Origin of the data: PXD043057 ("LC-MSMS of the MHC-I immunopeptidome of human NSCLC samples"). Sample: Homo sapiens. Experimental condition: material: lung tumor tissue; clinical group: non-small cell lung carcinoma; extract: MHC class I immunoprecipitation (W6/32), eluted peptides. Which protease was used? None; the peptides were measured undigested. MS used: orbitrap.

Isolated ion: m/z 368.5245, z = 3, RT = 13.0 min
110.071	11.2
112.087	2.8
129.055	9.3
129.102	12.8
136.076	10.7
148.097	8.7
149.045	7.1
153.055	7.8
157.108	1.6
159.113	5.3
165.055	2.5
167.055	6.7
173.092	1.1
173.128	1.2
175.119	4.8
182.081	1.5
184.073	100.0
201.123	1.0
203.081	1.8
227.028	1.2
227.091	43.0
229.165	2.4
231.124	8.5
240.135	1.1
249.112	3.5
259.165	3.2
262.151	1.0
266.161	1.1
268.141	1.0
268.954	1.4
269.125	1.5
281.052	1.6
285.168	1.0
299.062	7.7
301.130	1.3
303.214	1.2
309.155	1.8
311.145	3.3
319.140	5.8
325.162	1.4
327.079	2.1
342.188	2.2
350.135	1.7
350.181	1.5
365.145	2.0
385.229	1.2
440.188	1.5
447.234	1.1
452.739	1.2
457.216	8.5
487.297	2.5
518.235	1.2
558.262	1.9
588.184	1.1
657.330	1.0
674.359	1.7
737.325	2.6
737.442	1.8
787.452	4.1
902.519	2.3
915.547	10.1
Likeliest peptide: RQGDTVKHY (prob. 0.90)
Mods: none; Calculated monoisotopic mass: 1102.5520 Da; Precursor mass error: -0.3 ppm; Share of listed intensity explained: 16%; Bond coverage: 7 of 8; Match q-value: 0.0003; From protein: Tyrosine-protein kinase HCK (HCK, P08631)
What each peak is:
| m/z | ion |
|---|---|
| 110.071 | immonium H |
| 112.087 | immonium R-17 |
| 136.076 | immonium Y |
| 182.081 | y(1) |
| 268.141 | b(2)-17 |
| 285.168 | b(2) |
| 301.130 | y(2)-18 |
| 319.140 | y(2) |
| 325.162 | b(3)-17 |
| 342.188 | b(3) |
| 440.188 | b(4)-17 |
| 447.234 | y(3) |
| 452.739 | b(8)-18^2 |
| 457.216 | b(4) |
| 558.262 | b(5) |
| 657.330 | b(6) |